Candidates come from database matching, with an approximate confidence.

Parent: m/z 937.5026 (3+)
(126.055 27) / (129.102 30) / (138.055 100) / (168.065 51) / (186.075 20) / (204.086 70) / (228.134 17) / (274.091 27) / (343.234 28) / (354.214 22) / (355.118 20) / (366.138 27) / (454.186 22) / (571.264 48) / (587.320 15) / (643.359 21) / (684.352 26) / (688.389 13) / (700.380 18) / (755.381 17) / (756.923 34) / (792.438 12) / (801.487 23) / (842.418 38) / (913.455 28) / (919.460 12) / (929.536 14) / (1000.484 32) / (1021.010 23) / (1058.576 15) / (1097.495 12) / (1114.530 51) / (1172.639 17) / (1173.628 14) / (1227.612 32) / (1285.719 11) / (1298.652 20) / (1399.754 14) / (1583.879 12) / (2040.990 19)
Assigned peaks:
228.13,internal-NL
343.23,b_3
354.21,y_3
355.12,internal-GC(+57.02)H
454.19,internal-GC(+57.02)HV
571.26,y_5
587.32,internal-PFTIQ
643.36,b_11 2+
684.35,y_6
700.38,b_12 2+
755.38,y_7
756.92,b_13 2+
792.44,b_14 2+
801.49,b_7
842.42,y_8
913.46,y_9
929.54,b_8
1000.48,y_10
1058.58,b_9
1097.50,y_11-NH3
1114.53,y_11
1172.64,b_10
1227.61,y_12
1285.72,b_11
1298.65,y_13
1399.75,b_12
1583.88,b_14
First choice: KLTPFTIQENLNLALNSASAIGC(+57.02)HVV (prob. 99%)
Mods: carbamidomethylation on C23; Monoisotopic mass: 2809.4796 Da; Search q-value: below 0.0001; Neutral mass: 2809.486 Da

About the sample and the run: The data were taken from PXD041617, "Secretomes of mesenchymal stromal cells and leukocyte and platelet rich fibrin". Sample from Homo sapiens. Sample conditions: material: L-PRF conditioned medium; extract: conditioned medium, 3 kDa ultrafiltration. The digesting enzyme was trypsin. The instrument was LTQ Orbitrap Elite, and the fragmentation method was HCD.